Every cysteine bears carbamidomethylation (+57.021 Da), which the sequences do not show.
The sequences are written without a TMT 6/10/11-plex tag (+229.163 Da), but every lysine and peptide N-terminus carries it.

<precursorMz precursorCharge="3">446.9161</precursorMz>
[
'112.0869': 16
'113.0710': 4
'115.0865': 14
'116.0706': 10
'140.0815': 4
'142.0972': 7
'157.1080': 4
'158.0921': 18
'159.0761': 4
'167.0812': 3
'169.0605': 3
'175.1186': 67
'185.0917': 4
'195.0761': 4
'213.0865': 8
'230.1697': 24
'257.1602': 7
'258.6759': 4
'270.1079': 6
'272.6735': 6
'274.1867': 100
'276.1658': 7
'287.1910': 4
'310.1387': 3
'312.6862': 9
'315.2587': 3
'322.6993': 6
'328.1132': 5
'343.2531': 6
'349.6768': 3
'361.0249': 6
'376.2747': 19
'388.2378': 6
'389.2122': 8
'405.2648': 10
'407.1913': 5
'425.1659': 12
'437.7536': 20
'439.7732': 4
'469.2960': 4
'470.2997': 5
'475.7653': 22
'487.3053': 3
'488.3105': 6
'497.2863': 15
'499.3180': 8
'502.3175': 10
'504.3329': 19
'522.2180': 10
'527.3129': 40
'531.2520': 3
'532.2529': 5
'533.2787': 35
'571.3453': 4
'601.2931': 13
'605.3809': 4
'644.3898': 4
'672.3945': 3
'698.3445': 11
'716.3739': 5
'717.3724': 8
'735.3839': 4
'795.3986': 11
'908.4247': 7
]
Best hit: GTRPPPDDVR (prob. 0.99)
Mods: only the fixed ones | Mass error: +0.8 ppm | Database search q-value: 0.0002 | Protein match: Uncharacterized protein (CHLRE_12g511750v5, A8IKV8) | Position in protein: 144-153
Identified fragments: 112.0869 [R-NH3 immonium]; 157.1080 [y1-H2O]; 158.0921 [y1-NH3]; 175.1186 [y1]; 185.0917 [int(PD-CO)]; 213.0865 [int(PD)]; 230.1697 [whole tag]; 257.1602 [y2-NH3]; 272.6735 [b3(2+)]; 274.1867 [y2]; 287.1910 [b1]; 310.1387 [int(PPD)]; 312.6862 [b4-NH3(2+)]; 328.1132 [int(PDD)]; 349.6768 [y6(2+)]; 388.2378 [b2]; 389.2122 [y3]; 407.1913 [int(PPPD)]; 425.1659 [int(PPDD)]; 475.7653 [b7(2+)]; 522.2180 [int(PPPDD)]; 527.3129 [b3-NH3]; 533.2787 [b8(2+)]; 601.2931 [y5]; 698.3445 [y6]; 795.3986 [y7]

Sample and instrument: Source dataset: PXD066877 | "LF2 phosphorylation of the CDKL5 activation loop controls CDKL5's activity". Sample origin: Chlamydomonas reinhardtii. The sample: method: TMT 6-plex, Q Exactive Plus. For digestion, trypsin was used. The data were collected using HCD fragmentation.